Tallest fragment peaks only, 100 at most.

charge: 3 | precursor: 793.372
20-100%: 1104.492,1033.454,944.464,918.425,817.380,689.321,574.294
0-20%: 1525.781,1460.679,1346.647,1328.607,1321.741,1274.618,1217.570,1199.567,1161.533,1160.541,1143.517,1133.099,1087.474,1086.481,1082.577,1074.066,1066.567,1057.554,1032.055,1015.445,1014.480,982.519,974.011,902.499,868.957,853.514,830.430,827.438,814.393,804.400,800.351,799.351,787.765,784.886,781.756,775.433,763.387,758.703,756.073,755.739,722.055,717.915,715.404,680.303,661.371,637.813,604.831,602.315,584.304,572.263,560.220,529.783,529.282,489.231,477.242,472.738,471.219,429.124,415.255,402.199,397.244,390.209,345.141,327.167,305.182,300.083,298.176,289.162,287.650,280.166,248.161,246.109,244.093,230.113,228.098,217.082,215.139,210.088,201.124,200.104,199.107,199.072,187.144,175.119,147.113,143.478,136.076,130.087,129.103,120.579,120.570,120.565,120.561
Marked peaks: y1 +R = 175.12, y2 +N = 289.16, y3 +T = 390.21, y4 +S = 477.24, y5 +P = 574.29, y5++ = 287.65, y6 +D = 689.32, y7 +Q = 817.38, y8 +T = 918.43, y9 +D = 1033.45, y10 +A = 1104.49, y11 +L = 1217.57, b2 +(cam)-ST = 246.11, b4 +VG = 402.20, b5 +S = 489.23, b6 +I = 602.32, b7 +L = 715.40, b8 +D = 830.43, b11 +DSE = 1161.53, b12 +L = 1274.62, b14 +AD = 1460.68, y7-NH3 = 800.35, y9-H2O = 1015.45, y10-H2O = 1086.48, y10-NH3 = 1087.47, y11-H2O = 1199.57, y12-H2O = 1328.61, b2-H2O = 228.10, b3-H2O = 327.17, b5-H2O = 471.22, b6-H2O = 584.30, b10-H2O = 1014.48, b11-H2O = 1143.52, int SE-H2O = 199.07, int TV = 201.12, int SE = 217.08, int TQ = 230.11, int QD = 244.09, int DTQ = 345.14
What it could be:
1. (cam)-STVGSILDDSELADTQDPSTNR [0.70]
Observed mass: 2377.094 Da

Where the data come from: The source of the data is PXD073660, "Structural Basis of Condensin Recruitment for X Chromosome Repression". The sample was prepared from Caenorhabditis elegans. Sample conditions: treatment: BS3 cross-linking; dose: 0.5 mM BS3; extract: in-gel trypsin digest of cross-linked bands. Enzyme: trypsin. Spectra were acquired on Orbitrap Ascend.